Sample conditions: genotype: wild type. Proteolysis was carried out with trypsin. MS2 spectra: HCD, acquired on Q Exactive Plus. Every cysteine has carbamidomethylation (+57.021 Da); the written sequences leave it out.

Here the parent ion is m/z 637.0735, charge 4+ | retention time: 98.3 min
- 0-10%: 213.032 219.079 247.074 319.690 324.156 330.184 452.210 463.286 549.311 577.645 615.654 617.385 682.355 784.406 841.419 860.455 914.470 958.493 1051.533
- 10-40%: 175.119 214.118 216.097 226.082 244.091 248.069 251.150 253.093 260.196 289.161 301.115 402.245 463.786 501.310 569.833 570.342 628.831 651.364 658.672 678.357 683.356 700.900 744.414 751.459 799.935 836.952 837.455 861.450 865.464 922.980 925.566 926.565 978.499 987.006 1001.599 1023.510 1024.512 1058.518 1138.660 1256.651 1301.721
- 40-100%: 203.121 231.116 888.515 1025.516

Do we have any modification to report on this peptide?
No modifications to list.

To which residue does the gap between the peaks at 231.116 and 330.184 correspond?
gap=99.068; residue=valine (V); residue mass=99.068

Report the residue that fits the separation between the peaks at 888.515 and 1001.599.
The spacing of 113.084 matches leucine or isoleucine (L/I), whose residue mass is 113.084.

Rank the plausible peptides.
MVVNEGADGGQSVYHIHLHVLGGR (confidence 0.99)

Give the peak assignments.
ion	m/z
y1	175.119
a2	203.121
int VN	214.118
int QS	216.097
int NE-H2O	226.082
b2	231.116
int NE	244.091
int HI	251.150
y3	289.161
int NEG	301.115
y6 2+	319.690
b3	330.184
y4	402.245
y5	501.310
y10 2+	569.833
y17 3+	615.654
y11 2+	651.364
y12 2+	700.900
y13 2+	744.414
y7	751.459
y14-NH3 2+	799.935
y15 2+	836.952
y15 2+ isotope	837.455
y16 2+	865.464
y8	888.515
y17-NH3 2+	914.470
y17 2+	922.980
y18 2+	958.493
y19-NH3 2+	978.499
y19 2+	987.006
y9	1001.599
y20 2+	1051.533
y10	1138.660
y11	1301.721